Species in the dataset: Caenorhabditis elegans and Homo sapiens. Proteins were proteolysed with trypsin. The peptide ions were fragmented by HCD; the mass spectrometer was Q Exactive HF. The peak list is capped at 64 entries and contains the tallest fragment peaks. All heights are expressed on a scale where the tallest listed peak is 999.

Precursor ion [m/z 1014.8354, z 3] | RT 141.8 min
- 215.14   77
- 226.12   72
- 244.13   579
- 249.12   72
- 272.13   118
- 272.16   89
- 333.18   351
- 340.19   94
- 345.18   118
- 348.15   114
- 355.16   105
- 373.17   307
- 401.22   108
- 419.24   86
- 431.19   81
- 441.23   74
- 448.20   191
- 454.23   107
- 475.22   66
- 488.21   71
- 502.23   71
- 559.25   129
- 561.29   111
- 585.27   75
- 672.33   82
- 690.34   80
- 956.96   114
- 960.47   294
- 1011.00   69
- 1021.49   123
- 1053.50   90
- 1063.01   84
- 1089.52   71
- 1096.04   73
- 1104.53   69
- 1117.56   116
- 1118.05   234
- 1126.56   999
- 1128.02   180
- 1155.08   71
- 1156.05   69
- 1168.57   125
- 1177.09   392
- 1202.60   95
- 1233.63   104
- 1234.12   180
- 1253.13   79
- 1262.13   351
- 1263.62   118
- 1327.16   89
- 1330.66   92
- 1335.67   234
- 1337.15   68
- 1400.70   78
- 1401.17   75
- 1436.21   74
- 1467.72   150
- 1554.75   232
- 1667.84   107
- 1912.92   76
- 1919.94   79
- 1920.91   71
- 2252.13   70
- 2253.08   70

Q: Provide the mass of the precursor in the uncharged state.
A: 3041.484 Da, obtained as 3 × (m/z − 1.00728).

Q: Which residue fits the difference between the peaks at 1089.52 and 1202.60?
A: Gap of 113.08 observed, consistent with residue mass 113.08 for leucine or isoleucine (L/I).

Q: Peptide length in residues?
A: 27 residues long.

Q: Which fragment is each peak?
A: y3 +GEK (333.18); y4 +D (448.20); y5 +I (561.29); y8 +RNE (960.47); y9 +E (1089.52); y10 +L (1202.60); y11 +Q (1330.66); y12 +H (1467.72); y13 +S (1554.75); y14 +L (1667.84); y16 +NM (1912.92); y16 2+ (956.96); y17 2+ +E (1021.49); y19 2+ +PI (1126.56); y21 2+ +LT (1233.63); y22 2+ +G (1262.13); y23 2+ +F (1335.67); b3 +TAA (244.13); b4 +E (373.17); b7 +FGL (690.34); b21 2+ (1177.09); y19-H2O 2+ (1117.56); y19-NH3 2+ (1118.05); y22-H2O 2+ (1253.13); y23-NH3 2+ (1327.16); b3-H2O (226.12); b4-H2O (355.16); b5-H2O (502.23); b6-H2O (559.25); b7-H2O (672.33); b21-NH3 2+ (1168.57); a4 (345.18); int(LT) (215.14); int(AAE) (272.13); int(GLT) (272.16); int(PIE) (340.19); int(AEF) (348.15); int(TPIE) (441.23); int(PIEN) (454.23); int(IENM) (488.21); int(PIENM) (585.27); y21 2+ M+1 (1234.12)

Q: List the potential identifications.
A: TAAEFGLTPIENMLSHQLERNEIDGEK
Reliability: near certain